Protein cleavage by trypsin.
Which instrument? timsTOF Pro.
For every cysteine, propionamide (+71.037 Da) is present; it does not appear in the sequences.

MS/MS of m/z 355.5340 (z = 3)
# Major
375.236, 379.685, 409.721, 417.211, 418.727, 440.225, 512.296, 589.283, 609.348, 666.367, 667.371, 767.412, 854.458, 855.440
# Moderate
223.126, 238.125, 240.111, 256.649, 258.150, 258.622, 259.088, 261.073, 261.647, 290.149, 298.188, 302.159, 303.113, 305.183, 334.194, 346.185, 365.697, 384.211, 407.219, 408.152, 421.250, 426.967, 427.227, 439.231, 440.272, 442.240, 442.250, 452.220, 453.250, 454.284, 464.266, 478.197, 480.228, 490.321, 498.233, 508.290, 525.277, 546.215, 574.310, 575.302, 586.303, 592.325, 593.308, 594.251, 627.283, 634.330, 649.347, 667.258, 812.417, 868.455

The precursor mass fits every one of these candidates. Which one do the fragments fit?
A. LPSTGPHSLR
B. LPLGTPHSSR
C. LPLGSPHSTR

A, which is LPSTGPHSLR. Compare the matched b and y ions: 9 for A, 1 for B and 1 for C.

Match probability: 0.99
Peak annotations: 375.236: y3 +SLR; 512.296: y4 +H; 256.649: y4++; 609.348: y5 +P; 305.183: y5++; 666.367: y6 +G; 767.412: y7 +T; 384.211: y7++; 854.458: y8 +S; 592.325: y5-NH3; 649.347: y6-NH3; 418.727: y8-H2O++